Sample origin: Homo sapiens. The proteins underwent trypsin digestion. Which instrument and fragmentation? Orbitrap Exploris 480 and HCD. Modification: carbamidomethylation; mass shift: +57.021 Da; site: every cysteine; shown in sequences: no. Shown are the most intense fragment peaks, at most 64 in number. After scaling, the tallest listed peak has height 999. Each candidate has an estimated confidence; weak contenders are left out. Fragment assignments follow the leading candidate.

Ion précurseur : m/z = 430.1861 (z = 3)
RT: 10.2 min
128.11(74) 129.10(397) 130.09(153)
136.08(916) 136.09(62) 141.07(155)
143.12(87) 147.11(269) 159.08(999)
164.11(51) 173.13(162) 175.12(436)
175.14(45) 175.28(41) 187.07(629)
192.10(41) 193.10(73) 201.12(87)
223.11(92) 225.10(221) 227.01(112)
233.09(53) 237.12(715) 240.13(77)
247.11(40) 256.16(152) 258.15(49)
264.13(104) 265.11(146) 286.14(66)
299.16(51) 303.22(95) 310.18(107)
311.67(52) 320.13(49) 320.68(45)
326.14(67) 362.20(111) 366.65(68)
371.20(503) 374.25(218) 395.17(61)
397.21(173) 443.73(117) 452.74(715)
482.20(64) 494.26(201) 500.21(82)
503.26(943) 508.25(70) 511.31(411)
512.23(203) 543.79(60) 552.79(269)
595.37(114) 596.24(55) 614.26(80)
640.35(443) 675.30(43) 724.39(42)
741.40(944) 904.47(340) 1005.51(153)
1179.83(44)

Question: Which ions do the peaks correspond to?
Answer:
147.11,y1+
310.18,y2+
397.21,y3+
512.23,y4+
675.30,y5+
395.17,y6++
482.20,y8++
225.10,b2+
326.14,b3+
500.21,b5+
614.26,b6+
129.10,y1-H2O+
130.09,y1-NH3+
596.24,b6-H2O+
136.08,Y immonium

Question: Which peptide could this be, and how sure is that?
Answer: SHTSSNYDSYK
Certainty: 99%
Probable second peptide in the scan: DAVTYTEHAKR (3+), giving y1+ 175.12, b2+ 187.07, b3+ 286.14, y2+ 303.22, y3+ 374.25, y4+ 511.31, y5+ 640.35, y6+ 741.40, y7+ 904.47, y8+ 1005.51